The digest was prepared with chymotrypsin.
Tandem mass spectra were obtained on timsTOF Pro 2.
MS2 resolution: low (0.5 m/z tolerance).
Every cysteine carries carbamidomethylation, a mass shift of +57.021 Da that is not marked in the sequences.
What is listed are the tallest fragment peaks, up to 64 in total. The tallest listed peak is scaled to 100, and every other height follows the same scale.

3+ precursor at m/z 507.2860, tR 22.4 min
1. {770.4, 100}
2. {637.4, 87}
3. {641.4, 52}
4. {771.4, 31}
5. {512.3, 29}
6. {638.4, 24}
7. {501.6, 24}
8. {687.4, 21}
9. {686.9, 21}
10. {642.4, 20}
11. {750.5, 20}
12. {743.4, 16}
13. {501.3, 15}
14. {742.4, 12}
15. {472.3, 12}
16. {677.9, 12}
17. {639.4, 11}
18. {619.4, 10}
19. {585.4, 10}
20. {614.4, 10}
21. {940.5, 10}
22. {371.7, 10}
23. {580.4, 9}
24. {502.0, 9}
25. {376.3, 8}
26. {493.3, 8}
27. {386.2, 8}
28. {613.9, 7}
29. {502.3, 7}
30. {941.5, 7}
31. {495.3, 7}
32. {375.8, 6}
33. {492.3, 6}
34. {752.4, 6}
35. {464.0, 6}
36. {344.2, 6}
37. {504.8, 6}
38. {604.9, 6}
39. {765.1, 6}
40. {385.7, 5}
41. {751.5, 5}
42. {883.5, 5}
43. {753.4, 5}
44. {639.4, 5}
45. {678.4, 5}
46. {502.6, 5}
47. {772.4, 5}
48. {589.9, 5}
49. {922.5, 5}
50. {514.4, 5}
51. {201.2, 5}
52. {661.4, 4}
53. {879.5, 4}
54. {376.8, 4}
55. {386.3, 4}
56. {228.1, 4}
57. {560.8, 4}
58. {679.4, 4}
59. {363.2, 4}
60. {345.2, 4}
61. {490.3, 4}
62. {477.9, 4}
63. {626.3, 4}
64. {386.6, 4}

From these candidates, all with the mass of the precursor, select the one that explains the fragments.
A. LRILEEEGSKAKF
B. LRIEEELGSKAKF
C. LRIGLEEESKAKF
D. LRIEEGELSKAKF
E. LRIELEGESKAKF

B, that is, LRIEEELGSKAKF.

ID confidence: almost certain, 99%
Annotated peaks:
- 375.8: y7^2
- 385.7: b6^2
- 493.3: y4
- 495.3: b4-NH3
- 501.6: parent-H2O^3
- 504.8: y9^2
- 512.3: b4
- 514.4: b9^2
- 580.4: y5
- 613.9: b11^2
- 619.4: y6-H2O
- 637.4: y6
- 638.4: y6 M+1
- 641.4: b5
- 642.4: b5 M+1
- 677.9: b12^2
- 750.5: y7
- 751.5: y7 M+1
- 752.4: b6-H2O
- 770.4: b6
- 771.4: b6 M+1
- 879.5: y8
- 883.5: b7
- 922.5: b8-H2O
- 940.5: b8
- 941.5: b8 M+1